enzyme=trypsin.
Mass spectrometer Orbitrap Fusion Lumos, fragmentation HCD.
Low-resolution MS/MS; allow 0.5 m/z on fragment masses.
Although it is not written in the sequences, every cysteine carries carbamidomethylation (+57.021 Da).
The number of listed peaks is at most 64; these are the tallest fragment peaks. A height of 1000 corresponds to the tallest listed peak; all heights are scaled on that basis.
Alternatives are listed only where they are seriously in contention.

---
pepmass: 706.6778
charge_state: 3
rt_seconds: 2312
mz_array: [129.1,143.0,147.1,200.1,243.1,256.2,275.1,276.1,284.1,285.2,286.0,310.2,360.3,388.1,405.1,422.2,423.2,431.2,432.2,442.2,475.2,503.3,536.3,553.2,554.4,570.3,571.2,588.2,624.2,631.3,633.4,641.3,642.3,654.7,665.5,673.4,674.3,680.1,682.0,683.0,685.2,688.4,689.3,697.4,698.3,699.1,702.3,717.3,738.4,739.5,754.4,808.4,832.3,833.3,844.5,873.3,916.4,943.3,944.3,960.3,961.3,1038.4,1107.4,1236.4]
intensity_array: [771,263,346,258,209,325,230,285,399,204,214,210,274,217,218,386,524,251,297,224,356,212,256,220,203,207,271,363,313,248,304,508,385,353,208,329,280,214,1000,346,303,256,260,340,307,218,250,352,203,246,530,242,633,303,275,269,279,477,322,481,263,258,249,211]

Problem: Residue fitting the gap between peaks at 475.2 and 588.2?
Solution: For a gap of 113.0, the match is leucine or isoleucine (L/I), with residue mass 113.1.

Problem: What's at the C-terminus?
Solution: That is lysine (K).

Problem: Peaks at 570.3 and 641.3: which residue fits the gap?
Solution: The residue matching the gap of 71.0 is alanine (A), residue mass 71.0.

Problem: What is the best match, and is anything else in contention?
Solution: AKQNQALQEM(ox)QDELDNVK
How sure: 99%

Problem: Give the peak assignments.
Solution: y1-H2O at 129.1 | y1 at 147.1 | b2 at 200.1 | b3-H2O at 310.2 | y3 at 360.3 | b4 at 442.2 | y4 at 475.2 | b5-NH3 at 553.2 | b5 at 570.3 | y5 at 588.2 | b6-NH3 at 624.2 | b6 at 641.3 | y6 at 717.3 | y12^2 at 739.5 | b7 at 754.4 | y7 at 832.3 | y7 M+1 at 833.3 | y8 at 960.3 | y8 M+1 at 961.3 | y9 at 1107.4 | y10 at 1236.4